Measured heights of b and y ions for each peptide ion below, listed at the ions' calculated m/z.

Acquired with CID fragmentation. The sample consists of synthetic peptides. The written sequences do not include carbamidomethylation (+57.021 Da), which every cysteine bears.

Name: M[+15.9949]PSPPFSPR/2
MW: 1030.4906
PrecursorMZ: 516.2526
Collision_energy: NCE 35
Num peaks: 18
175.119 2 y_1
245.095 49 b_2
272.172 12 y_2
302.166 5 y_5++
332.127 22 b_3
350.692 18 y_6++
359.204 16 y_3
394.208 21 y_7++
429.180 3 b_4
442.735 5 y_8++
526.233 1 b_5
603.325 23 y_5
673.301 3 b_6
700.378 100 y_6
760.333 3 b_7
787.410 34 y_7
857.386 1 b_8
884.462 7 y_8

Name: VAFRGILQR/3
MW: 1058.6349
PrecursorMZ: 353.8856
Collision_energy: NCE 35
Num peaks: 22
152.092 1 y_2++
171.113 9 b_2
175.119 1 y_1
208.634 1 y_3++
237.645 1 b_4++
265.176 1 y_4++
266.156 1 b_5++
303.178 2 y_2
318.181 1 b_3
322.698 3 b_6++
371.738 4 y_6++
379.240 1 b_7++
416.262 6 y_3
443.269 1 b_8++
445.272 100 y_7++
474.282 1 b_4
480.791 44 y_8++
529.346 1 y_4
531.304 1 b_5
586.367 1 y_5
644.388 1 b_6
757.472 1 b_7

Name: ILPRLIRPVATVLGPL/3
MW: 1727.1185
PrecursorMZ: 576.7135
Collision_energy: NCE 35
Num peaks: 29
227.175 1 b_2
229.155 12 y_2
286.176 8 y_3
297.210 1 b_5++
324.228 1 b_3
399.260 7 y_4
431.803 1 b_7++
480.329 1 b_4
498.329 1 y_5
511.821 1 y_10++
529.863 1 b_9++
565.382 1 b_10++
568.364 1 y_11++
593.413 1 b_5
599.376 1 y_6
615.906 1 b_11++
624.906 1 y_12++
665.440 17 b_12++
670.413 1 y_7
706.497 1 b_6
721.982 50 b_13++
750.493 100 b_14++
751.482 18 y_14++
769.482 1 y_8
799.019 1 b_15++
808.025 1 y_15++
866.535 1 y_9
1022.636 1 y_10
1135.720 1 y_11

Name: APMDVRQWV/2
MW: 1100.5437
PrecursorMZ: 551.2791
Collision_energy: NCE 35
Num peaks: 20
169.097 3 b_2
300.138 3 b_3
304.166 6 y_2
335.671 1 b_6++
344.200 7 y_5++
399.700 2 b_7++
415.165 15 b_4
432.224 2 y_3
467.234 11 y_7++
492.740 58 b_8++
514.233 7 b_5
515.761 100 y_8++
588.325 17 y_4
670.334 7 b_6
687.394 19 y_5
798.393 15 b_7
802.421 25 y_6
933.461 22 y_7
984.472 4 b_8
1030.514 1 y_8